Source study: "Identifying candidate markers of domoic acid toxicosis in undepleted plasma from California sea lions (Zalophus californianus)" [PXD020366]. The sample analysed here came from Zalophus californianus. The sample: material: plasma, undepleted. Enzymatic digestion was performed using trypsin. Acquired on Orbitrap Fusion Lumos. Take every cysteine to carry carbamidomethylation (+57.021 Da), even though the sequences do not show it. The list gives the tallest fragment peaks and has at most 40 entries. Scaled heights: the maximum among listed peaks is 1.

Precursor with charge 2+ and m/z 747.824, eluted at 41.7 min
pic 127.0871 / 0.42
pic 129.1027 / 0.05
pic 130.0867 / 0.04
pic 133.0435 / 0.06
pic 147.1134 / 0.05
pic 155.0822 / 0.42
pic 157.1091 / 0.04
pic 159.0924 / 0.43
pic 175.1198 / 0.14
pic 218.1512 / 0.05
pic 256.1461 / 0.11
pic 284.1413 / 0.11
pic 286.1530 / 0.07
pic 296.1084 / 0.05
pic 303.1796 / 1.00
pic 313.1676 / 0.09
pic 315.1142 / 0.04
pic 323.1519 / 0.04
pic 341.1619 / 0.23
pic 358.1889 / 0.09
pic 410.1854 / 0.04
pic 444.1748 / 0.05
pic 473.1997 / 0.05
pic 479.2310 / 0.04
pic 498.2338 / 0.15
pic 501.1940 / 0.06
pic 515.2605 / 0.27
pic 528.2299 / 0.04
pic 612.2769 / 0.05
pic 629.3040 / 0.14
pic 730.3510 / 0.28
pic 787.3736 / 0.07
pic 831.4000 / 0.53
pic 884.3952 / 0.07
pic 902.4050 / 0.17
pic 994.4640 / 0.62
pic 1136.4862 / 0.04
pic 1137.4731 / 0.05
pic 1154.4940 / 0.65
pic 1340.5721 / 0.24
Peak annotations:
m/z 175.1198: y(1)
m/z 303.1796: y(2)
m/z 515.2605: y(4)
m/z 629.3040: y(5)
m/z 730.3510: y(6)
m/z 831.4000: y(7)
m/z 994.4640: y(8)
m/z 1154.4940: y(9)
m/z 1340.5721: y(10)
m/z 155.0822: b(2)
m/z 341.1619: b(3)
m/z 501.1940: b(4)
m/z 157.1091: y(1)-H2O
m/z 286.1530: y(2)-NH3
m/z 498.2338: y(4)-NH3
m/z 612.2769: y(5)-NH3
m/z 1136.4862: y(9)-H2O
m/z 1137.4731: y(9)-NH3
m/z 323.1519: b(3)-H2O
m/z 127.0871: a(2)
m/z 313.1676: a(3)
m/z 473.1997: a(4)
m/z 256.1461: PW-CO internal
m/z 284.1413: PW internal
m/z 444.1748: PWC internal
m/z 133.0435: Imm-C(cam)
m/z 159.0924: Imm-W
Proposed peptide: GPWCYTTNPDQR (confidence 99%)
Mods: only the fixed ones
Molecular formula: C64H91N19O21S
Theoretical neutral mass: 1493.6358 Da
Explained intensity: 89%
From protein: Plasminogen (PLG, A0A6J2DWR4)
Species: Zalophus californianus
Order not shown by the fragments: G1-P2, P9-D10